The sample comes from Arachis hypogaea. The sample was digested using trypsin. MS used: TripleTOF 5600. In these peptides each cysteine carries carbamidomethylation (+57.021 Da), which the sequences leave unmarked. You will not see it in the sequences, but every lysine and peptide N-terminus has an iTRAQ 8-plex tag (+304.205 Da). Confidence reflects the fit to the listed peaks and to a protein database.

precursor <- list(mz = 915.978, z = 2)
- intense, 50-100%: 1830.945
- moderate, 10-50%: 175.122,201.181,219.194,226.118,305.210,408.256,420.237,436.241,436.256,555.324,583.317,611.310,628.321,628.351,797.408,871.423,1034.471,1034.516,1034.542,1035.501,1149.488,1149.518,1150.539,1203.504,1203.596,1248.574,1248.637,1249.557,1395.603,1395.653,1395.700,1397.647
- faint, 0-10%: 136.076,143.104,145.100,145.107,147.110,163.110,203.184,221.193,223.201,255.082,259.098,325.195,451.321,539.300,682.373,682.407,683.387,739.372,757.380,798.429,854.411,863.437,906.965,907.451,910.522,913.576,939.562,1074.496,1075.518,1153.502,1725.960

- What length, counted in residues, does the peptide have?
  Number of residues: 12.

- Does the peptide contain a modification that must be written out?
  None.

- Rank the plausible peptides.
  MFVDYNEPQVER, high

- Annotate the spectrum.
  immonium Y at 136.076; y(1) at 175.122; tag ion at 305.210; a(1) at 408.256; b(1) at 436.256; a(2) at 555.324; b(2) at 583.317; y(5)-17 at 611.310; y(5) at 628.351; y(6)-18 at 739.372; y(6) at 757.380; b(4) at 797.408; y(7)-17 at 854.411; y(7) at 871.423; precursor-18^2+ at 906.965; precursor-17^2+ at 907.451; y(8) at 1034.471; y(9) at 1149.518; y(10) at 1248.574; y(11) at 1395.653

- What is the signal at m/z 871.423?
  What appears at m/z 871.423 is y(7), namely the last 7 residues (NEPQVER), charge 1+.

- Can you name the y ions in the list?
  y1, y5, y6, y7, y8, y9, y10 and y11.

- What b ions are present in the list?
  b1, b2 and b4.

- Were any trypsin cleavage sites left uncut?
  The peptide contains none.